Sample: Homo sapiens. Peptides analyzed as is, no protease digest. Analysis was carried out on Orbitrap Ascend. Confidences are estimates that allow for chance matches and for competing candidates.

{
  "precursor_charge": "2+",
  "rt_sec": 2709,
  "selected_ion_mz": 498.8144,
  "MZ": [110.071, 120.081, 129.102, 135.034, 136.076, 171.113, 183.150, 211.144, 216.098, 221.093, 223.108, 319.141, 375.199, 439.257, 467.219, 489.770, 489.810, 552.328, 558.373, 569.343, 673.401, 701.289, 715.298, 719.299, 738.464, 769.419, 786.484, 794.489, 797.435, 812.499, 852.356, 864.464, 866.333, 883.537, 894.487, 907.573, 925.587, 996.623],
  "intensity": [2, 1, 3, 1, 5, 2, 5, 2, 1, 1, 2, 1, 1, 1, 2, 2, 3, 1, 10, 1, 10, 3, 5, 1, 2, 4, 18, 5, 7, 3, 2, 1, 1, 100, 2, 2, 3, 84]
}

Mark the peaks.
a(2) at 183.150, b(2) at 211.144, b(4) at 439.257, precursor-H2O++ at 489.810, y(5) at 558.373, y(6) at 673.401, y(7) at 786.484, y(8) at 883.537, b(8) at 907.573, precursor at 996.623

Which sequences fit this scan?
IPLDKRLAA
Probability: 99%
Runners-up: nothing close

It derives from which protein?
SNW domain-containing protein 1 (SNW1, Q13573), residues 262 to 270.

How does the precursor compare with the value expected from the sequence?
The m/z should be 498.8137 in theory, so the error is +1.5 ppm.

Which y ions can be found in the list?
y5, y6, y7 and y8.